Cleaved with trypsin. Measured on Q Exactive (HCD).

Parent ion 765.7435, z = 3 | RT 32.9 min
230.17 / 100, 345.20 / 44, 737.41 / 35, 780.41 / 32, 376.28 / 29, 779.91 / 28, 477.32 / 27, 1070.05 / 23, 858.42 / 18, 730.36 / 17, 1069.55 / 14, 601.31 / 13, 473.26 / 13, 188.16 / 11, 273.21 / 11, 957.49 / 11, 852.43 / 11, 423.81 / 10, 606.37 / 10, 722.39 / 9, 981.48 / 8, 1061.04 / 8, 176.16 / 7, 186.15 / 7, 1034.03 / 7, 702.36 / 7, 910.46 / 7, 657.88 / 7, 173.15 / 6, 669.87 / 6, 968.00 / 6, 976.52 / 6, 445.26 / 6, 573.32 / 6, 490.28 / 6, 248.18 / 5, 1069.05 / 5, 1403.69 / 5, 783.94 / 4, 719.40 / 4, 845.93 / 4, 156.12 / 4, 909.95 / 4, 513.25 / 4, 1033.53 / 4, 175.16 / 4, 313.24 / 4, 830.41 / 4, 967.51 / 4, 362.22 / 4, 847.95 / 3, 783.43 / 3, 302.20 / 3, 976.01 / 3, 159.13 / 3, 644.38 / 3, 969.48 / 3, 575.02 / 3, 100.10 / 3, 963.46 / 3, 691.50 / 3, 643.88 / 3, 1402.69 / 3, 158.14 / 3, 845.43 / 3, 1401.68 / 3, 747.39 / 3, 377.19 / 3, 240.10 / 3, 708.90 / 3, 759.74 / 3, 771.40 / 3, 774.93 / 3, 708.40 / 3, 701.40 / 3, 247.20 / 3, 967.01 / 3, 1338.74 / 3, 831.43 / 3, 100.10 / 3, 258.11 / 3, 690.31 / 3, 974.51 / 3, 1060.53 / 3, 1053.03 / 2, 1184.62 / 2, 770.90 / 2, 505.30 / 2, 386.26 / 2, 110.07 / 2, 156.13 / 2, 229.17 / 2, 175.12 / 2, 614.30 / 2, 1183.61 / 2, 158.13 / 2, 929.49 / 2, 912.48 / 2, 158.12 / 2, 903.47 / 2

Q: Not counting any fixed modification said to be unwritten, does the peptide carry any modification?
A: Reportable modification: yes; a TMT 6/10/11-plex tag on the N-terminus, a TMT 6/10/11-plex tag on K7 and a TMT 6/10/11-plex tag on K13.

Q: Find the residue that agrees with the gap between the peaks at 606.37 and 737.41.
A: A difference of 131.04 is observed; it matches methionine (M), residue mass 131.04.

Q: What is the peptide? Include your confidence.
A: (+229.16)-DQQEQVK(+229.16)EDMETK(+229.16)
Estimated confidence: almost certain, 99%

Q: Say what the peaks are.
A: 230.17: whole tag; 240.10: int(QE-18); 258.11: int(QE); 345.20: b1; 376.28: y1; 445.26: a2; 473.26: b2; 477.32: y2; 573.32: a3; 601.31: b3; 606.37: y3; 657.88: b7(2+); 669.87: y7(2+); 701.40: int(VK(+229.16)ED); 702.36: a4; 719.40: y8(2+); 722.39: b8(2+); 730.36: b4; 737.41: y4; 759.74: p-18(3+); 770.90: b9-18(2+); 771.40: b9-17(2+); 774.93: y9-17(2+); 779.91: b9(2+); 780.41: b9(2+) M+1; 783.43: y9(2+); 783.94: y9(2+) M+1; 845.43: b10(2+); 845.93: b10(2+) M+1; 847.95: y10(2+); 852.43: y5; 858.42: b5; 903.47: y11-17(2+); 909.95: b11(2+); 910.46: b11(2+) M+1; 929.49: a6; 957.49: b6; 963.46: y6-18; 967.01: y12-18(2+); 967.51: y12-18(2+) M+1; 968.00: y12-18(2+) M+2; 976.01: y12(2+); 976.52: y12(2+) M+1; 981.48: y6; 1338.74: y7

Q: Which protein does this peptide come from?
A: Ryanodine receptor 1 (Ryr1, E9PZQ0), residues 4943 to 4955; number of other genes with the same peptide: 1.